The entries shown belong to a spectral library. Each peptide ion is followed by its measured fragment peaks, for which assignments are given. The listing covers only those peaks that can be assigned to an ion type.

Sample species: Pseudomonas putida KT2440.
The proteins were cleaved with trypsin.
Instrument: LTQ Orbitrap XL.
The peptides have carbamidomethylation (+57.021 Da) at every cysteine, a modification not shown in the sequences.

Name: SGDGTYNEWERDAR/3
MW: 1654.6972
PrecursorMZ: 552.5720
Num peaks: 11
117.07 16 a2
136.08 87 Y immonium
145.06 29 b2
175.12 32 y1
246.16 100 y2
538.24 16 y8²⁺
619.78 32 y9²⁺
670.30 8 y10²⁺
698.81 57 y11²⁺
756.33 33 y12²⁺
784.84 17 y13²⁺
How sure: firm, 99%

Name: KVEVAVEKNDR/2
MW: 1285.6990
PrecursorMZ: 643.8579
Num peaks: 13
175.12 76 y1
228.17 7 b2
527.32 7 b5
530.27 58 y9²⁺
532.28 22 y4
579.81 41 y10²⁺
635.35 46 prec-NH3²⁺
661.32 29 y5
760.39 55 y6
831.43 88 y7
930.50 37 y8
1059.54 100 y9
1158.60 18 y10
How sure: firm, 99%